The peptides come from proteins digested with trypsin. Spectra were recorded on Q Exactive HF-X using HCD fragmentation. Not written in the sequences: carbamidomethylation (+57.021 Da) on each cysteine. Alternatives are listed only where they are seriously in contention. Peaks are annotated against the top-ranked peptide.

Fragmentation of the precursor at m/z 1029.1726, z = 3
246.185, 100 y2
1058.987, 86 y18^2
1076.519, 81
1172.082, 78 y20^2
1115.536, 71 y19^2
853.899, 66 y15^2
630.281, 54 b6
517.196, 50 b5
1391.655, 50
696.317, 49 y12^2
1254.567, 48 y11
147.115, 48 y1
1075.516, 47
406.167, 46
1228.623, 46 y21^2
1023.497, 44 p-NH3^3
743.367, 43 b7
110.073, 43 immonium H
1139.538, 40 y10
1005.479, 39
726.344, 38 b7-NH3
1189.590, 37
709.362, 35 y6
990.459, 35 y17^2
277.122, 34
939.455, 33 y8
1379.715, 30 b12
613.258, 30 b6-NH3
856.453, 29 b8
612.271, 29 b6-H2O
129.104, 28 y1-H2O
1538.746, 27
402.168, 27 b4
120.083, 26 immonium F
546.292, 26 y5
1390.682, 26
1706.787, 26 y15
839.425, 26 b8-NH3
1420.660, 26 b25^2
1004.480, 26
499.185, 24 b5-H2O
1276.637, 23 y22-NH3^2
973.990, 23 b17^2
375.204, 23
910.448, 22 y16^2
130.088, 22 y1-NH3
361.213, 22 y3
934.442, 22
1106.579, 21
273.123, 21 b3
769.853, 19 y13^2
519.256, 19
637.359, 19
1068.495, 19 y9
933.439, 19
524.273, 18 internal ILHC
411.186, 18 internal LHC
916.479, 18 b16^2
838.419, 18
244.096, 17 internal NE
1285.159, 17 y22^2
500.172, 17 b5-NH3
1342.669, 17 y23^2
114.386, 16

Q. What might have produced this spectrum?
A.
* TGNEDLIILHCLPAFHDAETEYGQDVK | 99%
Likely also present: FEELFNSIAANSDEIAER (2+, m/z 1028.00): b2 277.122, y3 375.204, b3 406.167, y8 933.439, y9 1004.480, y10 1075.516